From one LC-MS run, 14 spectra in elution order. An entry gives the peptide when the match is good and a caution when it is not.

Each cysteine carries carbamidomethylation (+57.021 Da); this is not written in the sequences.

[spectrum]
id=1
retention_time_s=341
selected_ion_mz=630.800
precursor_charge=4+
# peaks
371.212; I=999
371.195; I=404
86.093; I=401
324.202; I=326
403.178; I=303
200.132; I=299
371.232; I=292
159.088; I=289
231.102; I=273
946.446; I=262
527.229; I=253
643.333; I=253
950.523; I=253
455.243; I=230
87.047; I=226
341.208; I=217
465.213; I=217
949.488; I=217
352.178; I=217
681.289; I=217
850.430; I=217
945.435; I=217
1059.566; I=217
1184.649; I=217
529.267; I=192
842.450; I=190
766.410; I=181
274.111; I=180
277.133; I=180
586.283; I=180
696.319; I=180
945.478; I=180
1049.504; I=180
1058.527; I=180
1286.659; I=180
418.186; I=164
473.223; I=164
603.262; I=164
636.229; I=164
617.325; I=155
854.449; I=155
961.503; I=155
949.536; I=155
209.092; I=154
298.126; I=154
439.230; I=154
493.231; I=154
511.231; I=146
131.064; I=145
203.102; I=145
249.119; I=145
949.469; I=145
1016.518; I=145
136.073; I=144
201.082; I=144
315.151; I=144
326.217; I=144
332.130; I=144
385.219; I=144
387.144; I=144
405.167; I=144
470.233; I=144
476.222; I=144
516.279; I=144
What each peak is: 529.267 (y5); 945.478 (y9); 473.223 (y9 2+); 1058.527 (y10); 643.333 (y12 2+); 405.167 (b3); 476.222 (b4); 636.229 (b5); 1049.504 (y19-H2O 2+); 249.119 (a2); 86.093 (L/I immonium); 159.088 (W immonium)
Top hit: EFQACVSWNINLLDSLTHASSK (confidence 60%)

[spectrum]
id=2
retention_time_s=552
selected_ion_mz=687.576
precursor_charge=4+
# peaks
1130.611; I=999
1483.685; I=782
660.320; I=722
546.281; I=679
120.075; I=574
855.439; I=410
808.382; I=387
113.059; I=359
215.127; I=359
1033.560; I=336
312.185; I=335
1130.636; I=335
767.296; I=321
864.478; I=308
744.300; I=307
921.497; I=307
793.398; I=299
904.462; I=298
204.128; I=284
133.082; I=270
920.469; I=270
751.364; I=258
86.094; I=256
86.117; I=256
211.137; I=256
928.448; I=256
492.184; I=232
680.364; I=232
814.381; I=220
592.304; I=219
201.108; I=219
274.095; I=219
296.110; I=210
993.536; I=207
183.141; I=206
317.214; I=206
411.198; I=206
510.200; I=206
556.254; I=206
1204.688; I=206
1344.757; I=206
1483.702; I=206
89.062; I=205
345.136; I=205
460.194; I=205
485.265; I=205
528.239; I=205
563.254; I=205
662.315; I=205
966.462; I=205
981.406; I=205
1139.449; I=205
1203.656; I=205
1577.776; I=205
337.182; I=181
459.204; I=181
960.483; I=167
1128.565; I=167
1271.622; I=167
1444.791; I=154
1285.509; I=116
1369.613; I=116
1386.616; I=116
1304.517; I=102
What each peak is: 317.214 (y3); 546.281 (y6); 660.320 (y7); 920.469 (y9); 1033.560 (y10); 1130.611 (y11); 1344.757 (y13); 345.136 (b4); 767.296 (b7); 1304.517 (b12); 510.200 (internal-YCVS); 86.094 (L/I immonium)
Top hit: ASGEYCVSTDSFVITPLIFNGGDIGK (confidence 90%)

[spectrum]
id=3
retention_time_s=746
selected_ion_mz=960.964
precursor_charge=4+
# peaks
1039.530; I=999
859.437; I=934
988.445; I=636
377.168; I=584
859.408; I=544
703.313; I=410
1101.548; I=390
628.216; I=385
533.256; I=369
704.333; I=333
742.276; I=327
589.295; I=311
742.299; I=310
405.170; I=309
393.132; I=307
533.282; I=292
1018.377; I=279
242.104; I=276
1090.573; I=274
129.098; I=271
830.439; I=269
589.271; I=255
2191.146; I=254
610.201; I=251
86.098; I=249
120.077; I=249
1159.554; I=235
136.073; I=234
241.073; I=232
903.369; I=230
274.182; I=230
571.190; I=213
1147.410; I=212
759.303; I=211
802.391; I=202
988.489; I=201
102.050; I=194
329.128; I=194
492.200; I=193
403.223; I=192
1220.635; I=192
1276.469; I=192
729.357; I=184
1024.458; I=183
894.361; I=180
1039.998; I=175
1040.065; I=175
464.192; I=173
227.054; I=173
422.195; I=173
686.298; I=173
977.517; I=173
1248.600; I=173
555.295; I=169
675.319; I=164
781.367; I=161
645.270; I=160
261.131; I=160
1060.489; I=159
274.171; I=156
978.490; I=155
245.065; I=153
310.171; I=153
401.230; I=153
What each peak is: 274.182 (y2); 403.223 (y3); 589.295 (y5); 802.391 (y7); 859.437 (y8); 988.489 (y9); 1101.548 (y10); 1248.600 (y11); 1039.530 (y19 2+); 2191.146 (y20); 759.303 (b7); 1060.489 (b10); 1159.554 (b11); 686.298 (y6-NH3); 571.190 (b5-H2O); 628.216 (b6-H2O); 742.299 (b7-NH3); 86.098 (L/I immonium)
Top hit: EDENTGITSLVVNDYIPSGYKPSLFLEGVNGEEVR (confidence 90%)

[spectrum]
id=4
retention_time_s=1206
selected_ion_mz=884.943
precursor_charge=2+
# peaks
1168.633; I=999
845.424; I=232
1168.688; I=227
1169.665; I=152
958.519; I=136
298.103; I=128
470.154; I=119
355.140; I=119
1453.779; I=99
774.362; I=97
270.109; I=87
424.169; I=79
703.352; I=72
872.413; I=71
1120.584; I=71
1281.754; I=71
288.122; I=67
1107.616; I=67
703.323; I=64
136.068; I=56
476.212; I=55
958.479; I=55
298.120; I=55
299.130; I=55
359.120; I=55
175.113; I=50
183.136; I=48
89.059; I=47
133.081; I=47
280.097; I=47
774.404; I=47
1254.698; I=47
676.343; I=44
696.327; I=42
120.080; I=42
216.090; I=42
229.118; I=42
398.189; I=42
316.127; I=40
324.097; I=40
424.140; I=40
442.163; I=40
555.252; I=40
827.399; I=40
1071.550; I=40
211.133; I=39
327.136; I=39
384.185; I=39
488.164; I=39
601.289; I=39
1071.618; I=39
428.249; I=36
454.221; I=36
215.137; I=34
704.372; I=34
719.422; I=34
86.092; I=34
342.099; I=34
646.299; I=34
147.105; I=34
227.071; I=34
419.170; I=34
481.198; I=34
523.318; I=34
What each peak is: 703.352 (y6); 774.404 (y7); 845.424 (y8); 958.519 (y9); 1168.633 (y11); 1281.754 (y12); 1453.779 (y14); 316.127 (b2); 827.399 (y8-H2O); 298.120 (b2-H2O); 355.140 (b3-H2O)
Top hit: EWGDIPIIAAGGIWDR (confidence 90%)

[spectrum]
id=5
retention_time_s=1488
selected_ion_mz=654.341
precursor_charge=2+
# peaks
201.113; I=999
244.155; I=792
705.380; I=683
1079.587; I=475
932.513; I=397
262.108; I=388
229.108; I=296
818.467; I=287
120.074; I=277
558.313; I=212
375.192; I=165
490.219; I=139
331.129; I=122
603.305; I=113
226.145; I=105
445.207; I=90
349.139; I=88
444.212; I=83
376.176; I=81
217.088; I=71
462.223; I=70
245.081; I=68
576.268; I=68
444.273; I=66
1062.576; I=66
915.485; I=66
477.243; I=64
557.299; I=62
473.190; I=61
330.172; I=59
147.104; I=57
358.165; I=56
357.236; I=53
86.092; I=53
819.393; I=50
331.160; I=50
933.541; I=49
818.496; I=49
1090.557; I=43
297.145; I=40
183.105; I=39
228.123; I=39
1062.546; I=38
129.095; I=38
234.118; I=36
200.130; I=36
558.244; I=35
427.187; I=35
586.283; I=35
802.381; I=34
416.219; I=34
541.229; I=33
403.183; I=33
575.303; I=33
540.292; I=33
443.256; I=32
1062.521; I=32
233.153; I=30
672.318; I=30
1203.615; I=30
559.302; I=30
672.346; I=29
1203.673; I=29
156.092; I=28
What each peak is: 444.273 (y4); 558.313 (y5); 705.380 (y6); 818.467 (y7); 932.513 (y8); 1079.587 (y9); 540.292 (y9 2+); 376.176 (b3); 490.219 (b4); 603.305 (b5); 915.485 (y8-NH3); 1062.576 (y9-NH3); 358.165 (b3-H2O); 473.190 (b4-NH3); 586.283 (b5-NH3); 86.092 (L/I immonium)
Top hit: DIFNLFNSIPK (confidence 99%)

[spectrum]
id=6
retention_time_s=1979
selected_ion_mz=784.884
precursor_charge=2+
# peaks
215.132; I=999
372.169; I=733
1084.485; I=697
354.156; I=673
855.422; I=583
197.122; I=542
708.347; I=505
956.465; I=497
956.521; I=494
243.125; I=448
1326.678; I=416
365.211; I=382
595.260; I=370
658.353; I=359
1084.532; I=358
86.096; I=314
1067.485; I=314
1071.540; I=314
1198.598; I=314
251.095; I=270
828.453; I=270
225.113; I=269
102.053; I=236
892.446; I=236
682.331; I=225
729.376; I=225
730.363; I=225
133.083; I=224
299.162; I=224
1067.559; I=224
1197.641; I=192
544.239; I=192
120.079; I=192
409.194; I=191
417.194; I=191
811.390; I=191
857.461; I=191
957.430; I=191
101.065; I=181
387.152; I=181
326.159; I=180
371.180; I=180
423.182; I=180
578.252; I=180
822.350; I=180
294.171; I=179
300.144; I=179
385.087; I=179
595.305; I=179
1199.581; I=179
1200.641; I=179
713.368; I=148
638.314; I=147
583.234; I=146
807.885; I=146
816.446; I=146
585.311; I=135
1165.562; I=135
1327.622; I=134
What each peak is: 365.211 (y3); 595.260 (y5); 708.347 (y6); 855.422 (y7); 956.465 (y8); 1084.532 (y9); 1326.678 (y11); 372.169 (b3); 578.252 (y5-NH3); 1067.485 (y9-NH3); 595.305 (b5-H2O); 956.521 (b8-H2O); 1071.540 (b9-H2O); 102.053 (a1); 86.096 (L/I immonium); 120.079 (F immonium)
Top hit: EIEIQTFLDDAFK (confidence 99%)

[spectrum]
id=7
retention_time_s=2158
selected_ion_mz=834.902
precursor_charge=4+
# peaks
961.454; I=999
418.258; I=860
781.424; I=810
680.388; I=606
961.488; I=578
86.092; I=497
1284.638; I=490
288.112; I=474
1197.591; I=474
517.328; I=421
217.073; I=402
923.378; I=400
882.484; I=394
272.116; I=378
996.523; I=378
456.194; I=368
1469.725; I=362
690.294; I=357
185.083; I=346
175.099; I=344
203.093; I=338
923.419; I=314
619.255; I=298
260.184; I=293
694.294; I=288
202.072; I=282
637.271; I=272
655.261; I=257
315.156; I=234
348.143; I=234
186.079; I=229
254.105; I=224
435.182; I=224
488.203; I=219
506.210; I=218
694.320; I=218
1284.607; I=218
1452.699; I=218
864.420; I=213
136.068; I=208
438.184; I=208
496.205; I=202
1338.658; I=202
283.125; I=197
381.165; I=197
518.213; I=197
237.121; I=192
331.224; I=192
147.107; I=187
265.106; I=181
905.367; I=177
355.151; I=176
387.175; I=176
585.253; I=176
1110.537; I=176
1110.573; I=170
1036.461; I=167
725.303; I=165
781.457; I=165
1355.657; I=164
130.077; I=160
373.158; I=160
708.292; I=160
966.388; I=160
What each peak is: 331.224 (y3); 418.258 (y4); 517.328 (y5); 680.388 (y6); 781.424 (y7); 882.484 (y8); 996.523 (y9); 1110.573 (y10); 1197.591 (y11); 1284.638 (y12); 1355.657 (y13); 1469.725 (y14); 1338.658 (y13-NH3); 1452.699 (y14-NH3); 272.116 (b3-H2O); 637.271 (b6-H2O); 923.419 (b9-H2O); 1036.461 (b10-H2O)
Top hit: TTSTTYAQSLLSNLTDAVNASSNNTTYVSALK (confidence 90%)

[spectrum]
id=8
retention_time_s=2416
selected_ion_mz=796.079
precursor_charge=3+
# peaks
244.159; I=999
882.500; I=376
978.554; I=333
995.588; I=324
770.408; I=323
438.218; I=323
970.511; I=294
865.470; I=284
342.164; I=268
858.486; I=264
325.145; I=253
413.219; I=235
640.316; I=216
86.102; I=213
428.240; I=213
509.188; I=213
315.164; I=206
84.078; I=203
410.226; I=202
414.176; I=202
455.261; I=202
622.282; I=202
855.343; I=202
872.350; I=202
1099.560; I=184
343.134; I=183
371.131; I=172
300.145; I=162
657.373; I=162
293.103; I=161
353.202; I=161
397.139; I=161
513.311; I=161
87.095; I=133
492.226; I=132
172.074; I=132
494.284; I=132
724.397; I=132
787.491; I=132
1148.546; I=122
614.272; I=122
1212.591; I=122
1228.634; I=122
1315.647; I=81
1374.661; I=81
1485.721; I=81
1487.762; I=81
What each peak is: 770.408 (y7); 1099.560 (y10); 1228.634 (y11); 455.261 (b5); 882.500 (b9); 995.588 (b10); 1374.661 (y12-NH3); 1487.762 (y13-NH3); 325.145 (b4-NH3); 865.470 (b9-NH3); 978.554 (b10-NH3); 315.164 (internal-LSN); 343.134 (internal-NNN); 414.176 (internal-NNNA); 509.188 (internal-YEES)
Top hit: GLGNILSNIIYEESLNNNAIPK (confidence 90%)

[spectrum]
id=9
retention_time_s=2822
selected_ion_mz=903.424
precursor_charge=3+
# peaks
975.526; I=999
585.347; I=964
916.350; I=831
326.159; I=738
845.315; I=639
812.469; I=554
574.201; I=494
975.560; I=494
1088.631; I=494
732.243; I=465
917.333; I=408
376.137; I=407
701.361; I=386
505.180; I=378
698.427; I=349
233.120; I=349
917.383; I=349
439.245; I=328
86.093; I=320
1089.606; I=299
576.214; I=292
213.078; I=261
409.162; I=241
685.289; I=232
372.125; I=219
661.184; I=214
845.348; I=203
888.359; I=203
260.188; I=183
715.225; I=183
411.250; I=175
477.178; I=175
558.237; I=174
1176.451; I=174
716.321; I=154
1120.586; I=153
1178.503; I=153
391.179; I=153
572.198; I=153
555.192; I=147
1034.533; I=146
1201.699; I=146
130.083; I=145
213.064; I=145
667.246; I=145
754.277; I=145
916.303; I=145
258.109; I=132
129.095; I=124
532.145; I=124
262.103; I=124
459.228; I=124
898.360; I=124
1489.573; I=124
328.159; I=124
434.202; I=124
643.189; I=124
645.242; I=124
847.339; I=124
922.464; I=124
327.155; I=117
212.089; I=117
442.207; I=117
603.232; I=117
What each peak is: 585.347 (y5); 698.427 (y6); 812.469 (y7); 975.560 (y8); 1088.631 (y9); 1201.699 (y10); 372.125 (b3); 732.243 (b6); 845.315 (b7); 916.350 (b8); 1176.451 (b10); 130.083 (y1-NH3); 643.189 (b5-H2O); 715.225 (b6-NH3); 898.360 (b8-H2O); 1489.573 (b13-H2O); 888.359 (a8); 685.289 (internal-PNCEAI); 86.093 (L/I immonium)
Top hit: CPNCEAIAPYDESLLYNLPDLLK (confidence 90%)

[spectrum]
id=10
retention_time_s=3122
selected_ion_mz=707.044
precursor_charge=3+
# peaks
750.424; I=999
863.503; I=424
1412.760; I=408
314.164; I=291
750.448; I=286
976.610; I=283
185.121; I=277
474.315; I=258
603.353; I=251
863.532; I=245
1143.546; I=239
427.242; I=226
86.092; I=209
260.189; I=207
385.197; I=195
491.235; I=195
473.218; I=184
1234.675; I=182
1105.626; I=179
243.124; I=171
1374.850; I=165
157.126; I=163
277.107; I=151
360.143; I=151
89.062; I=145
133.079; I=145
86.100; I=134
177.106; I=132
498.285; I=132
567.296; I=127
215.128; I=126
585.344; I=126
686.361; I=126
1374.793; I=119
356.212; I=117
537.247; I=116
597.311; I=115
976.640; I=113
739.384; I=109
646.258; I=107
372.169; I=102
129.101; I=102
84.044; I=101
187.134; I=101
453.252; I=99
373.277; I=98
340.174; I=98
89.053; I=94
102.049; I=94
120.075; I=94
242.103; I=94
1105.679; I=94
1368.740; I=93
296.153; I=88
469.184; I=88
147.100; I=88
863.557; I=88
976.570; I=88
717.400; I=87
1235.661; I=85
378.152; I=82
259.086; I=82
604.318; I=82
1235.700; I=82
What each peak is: 373.277 (y3); 750.448 (y6); 863.532 (y7); 976.610 (y8); 1105.626 (y9); 1234.675 (y10); 717.400 (y12 2+); 314.164 (b3); 498.285 (b5); 686.361 (b7); 1143.546 (b11); 129.101 (y1-H2O); 296.153 (b3-H2O); 739.384 (b8-H2O); 84.044 (E-H2O immonium)
Top hit: ALELASTAQEELLFETILK (confidence 90%)

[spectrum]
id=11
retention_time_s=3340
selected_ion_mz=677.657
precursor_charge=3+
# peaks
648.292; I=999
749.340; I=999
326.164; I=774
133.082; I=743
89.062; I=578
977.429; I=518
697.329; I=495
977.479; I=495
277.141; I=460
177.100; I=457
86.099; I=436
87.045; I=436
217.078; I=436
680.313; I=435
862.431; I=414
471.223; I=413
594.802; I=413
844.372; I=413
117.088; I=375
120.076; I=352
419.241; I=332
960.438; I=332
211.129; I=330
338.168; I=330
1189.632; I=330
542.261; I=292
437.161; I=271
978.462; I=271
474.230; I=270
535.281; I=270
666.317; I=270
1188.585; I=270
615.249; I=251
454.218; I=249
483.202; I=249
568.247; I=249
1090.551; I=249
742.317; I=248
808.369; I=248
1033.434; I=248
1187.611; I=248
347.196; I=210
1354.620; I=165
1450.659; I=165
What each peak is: 419.241 (y3); 862.431 (y7); 977.479 (y8); 1090.551 (y9); 1187.611 (y10); 697.329 (b6); 844.372 (b7); 960.438 (y8-NH3); 86.099 (L/I immonium)
Top hit: LYDTFGFPLDLTNDMLR (confidence 90%)

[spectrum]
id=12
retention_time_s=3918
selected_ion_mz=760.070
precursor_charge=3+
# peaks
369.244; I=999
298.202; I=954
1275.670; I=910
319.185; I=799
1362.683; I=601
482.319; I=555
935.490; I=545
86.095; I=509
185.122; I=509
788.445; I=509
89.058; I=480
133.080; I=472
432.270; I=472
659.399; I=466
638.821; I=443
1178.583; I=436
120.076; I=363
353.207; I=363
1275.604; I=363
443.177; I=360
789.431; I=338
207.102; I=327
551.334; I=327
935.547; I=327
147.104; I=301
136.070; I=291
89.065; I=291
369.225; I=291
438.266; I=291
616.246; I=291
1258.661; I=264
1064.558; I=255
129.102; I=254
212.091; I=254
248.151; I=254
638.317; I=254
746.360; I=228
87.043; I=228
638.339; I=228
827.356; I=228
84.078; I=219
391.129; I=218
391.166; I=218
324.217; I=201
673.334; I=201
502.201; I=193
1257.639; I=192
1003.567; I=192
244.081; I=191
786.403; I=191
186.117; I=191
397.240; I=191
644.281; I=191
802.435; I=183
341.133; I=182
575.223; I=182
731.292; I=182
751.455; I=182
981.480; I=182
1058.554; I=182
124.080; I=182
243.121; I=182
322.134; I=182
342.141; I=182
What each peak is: 659.399 (y6); 788.445 (y7); 1064.558 (y9); 1178.583 (y10); 1275.670 (y11); 638.339 (y11 2+); 1362.683 (y12); 369.244 (b4); 1003.567 (b10); 129.102 (y1-H2O); 1257.639 (y11-H2O); 673.334 (y12-NH3 2+); 746.360 (y13-H2O 2+); 751.455 (b8-H2O); 731.292 (internal-PNEFEN); 86.095 (L/I immonium)
Top hit: IALAILSSFSPNEFENIIATK (confidence 90%)

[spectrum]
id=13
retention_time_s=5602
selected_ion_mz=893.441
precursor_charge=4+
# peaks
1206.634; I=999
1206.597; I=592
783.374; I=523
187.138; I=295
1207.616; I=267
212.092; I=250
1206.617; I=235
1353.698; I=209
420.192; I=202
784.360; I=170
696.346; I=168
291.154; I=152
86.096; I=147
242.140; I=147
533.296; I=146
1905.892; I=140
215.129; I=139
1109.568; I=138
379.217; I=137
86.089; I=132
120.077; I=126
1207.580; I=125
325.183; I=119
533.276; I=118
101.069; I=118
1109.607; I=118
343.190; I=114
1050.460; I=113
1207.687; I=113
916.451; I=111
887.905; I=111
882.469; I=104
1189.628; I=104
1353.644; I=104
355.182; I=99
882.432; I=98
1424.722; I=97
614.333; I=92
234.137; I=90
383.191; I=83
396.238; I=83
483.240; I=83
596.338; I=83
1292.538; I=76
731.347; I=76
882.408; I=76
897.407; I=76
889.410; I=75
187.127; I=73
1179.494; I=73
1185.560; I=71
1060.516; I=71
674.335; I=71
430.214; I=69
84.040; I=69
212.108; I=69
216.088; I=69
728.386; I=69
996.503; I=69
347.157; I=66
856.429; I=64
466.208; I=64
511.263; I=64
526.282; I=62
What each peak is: 533.296 (y5); 696.346 (y6); 783.374 (y7); 882.432 (y8); 1109.568 (y10); 1206.634 (y11); 1353.698 (y12); 1424.722 (y13); 343.190 (b3); 614.333 (b6); 728.386 (b7); 856.429 (b8); 1905.892 (b18); 383.191 (y7-H2O 2+); 325.183 (b3-H2O); 596.338 (b6-H2O); 887.905 (b17-H2O 2+); 86.096 (L/I immonium); 101.069 (Q immonium); 120.077 (F immonium)
Top hit: TLQSALNQGDFKDESSAILQAFPNLVSYIEGSK (confidence 90%)

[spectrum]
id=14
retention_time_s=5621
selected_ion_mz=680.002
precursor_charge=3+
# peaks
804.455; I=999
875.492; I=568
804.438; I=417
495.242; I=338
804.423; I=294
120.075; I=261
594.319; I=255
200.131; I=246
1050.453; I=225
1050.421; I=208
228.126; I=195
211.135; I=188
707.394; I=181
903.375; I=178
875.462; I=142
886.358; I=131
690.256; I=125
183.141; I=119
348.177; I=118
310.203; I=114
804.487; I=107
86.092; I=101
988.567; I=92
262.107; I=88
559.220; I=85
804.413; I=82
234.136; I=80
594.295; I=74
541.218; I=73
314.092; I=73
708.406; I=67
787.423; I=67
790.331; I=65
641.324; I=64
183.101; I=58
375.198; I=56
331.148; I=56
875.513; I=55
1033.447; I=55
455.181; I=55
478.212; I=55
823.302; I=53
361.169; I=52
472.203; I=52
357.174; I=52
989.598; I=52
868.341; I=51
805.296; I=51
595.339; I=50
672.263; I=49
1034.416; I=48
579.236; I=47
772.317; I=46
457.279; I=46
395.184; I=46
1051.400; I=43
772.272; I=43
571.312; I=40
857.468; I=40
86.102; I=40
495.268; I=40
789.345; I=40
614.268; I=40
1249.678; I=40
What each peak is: 594.319 (y5); 707.394 (y6); 804.455 (y7); 875.492 (y8); 988.567 (y9); 1249.678 (y11); 357.174 (b3); 472.203 (b4); 789.345 (b7); 903.375 (b8); 1050.453 (b9); 787.423 (y7-NH3); 857.468 (y8-H2O); 455.181 (b4-NH3); 541.218 (b5-H2O); 672.263 (b6-H2O); 772.317 (b7-NH3); 886.358 (b8-NH3); 1033.447 (b9-NH3); 375.198 (internal-NFL); 457.279 (internal-PLVF)
Top hit: NLEDSMVNFLAPLVFNSK (confidence 90%)

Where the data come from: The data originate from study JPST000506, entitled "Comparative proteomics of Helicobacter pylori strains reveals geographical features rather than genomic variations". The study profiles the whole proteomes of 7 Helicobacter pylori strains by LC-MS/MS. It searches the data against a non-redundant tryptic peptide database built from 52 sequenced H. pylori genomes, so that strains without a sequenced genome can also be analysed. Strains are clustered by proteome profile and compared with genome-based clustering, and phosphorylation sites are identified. Proteins were proteolysed with trypsin.